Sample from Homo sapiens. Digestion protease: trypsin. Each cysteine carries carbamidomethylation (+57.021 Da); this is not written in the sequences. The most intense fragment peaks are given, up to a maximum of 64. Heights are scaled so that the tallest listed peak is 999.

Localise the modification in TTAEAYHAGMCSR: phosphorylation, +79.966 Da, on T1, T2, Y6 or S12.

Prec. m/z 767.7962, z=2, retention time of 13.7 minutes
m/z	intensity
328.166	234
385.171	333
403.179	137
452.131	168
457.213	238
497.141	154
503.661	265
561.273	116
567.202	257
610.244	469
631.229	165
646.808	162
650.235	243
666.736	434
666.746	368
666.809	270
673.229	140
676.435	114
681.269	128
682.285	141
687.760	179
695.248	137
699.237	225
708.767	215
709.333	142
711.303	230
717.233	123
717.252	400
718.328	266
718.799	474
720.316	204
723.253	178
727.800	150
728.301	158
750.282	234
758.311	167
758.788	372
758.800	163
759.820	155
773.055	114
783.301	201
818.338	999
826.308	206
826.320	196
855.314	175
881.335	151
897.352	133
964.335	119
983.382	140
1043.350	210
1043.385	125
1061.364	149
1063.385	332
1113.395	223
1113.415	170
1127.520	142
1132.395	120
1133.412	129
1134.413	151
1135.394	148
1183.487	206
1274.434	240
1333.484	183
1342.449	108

Checked against y10++ at 631.229, y11++ at 666.746 and y8+ at 1061.364: Y6 fits, no fit for T2. Agreement with y10++ at 631.229, y11++ at 666.746 and y8+ at 1061.364 is found for Y6 but not for T1. Ion(s) y5+ at 610.244, b6+ at 717.252 and y7+ at 818.338: match for Y6, no match for S12. Assigned site Y6: TTAEAY[Phospho]HAGMCSR.

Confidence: 99%
Labelled peaks: b4-H2O+ = 385.171, b4+ = 403.179, internal AY[Phospho]H = 452.131, y5+ = 610.244, y10++ = 631.229, y11++ = 666.746, y6+ = 681.269, b6-H2O+ = 699.237, y12-NH3++ = 708.767, b6+ = 717.252, precursor-H3PO4++ = 718.799, precursor-H2O++ = 758.788, y7+ = 818.338, y8-H2O+ = 1043.350, y8+ = 1061.364, b10+ = 1113.415, y9+ = 1132.395, b12-H2O+ = 1342.449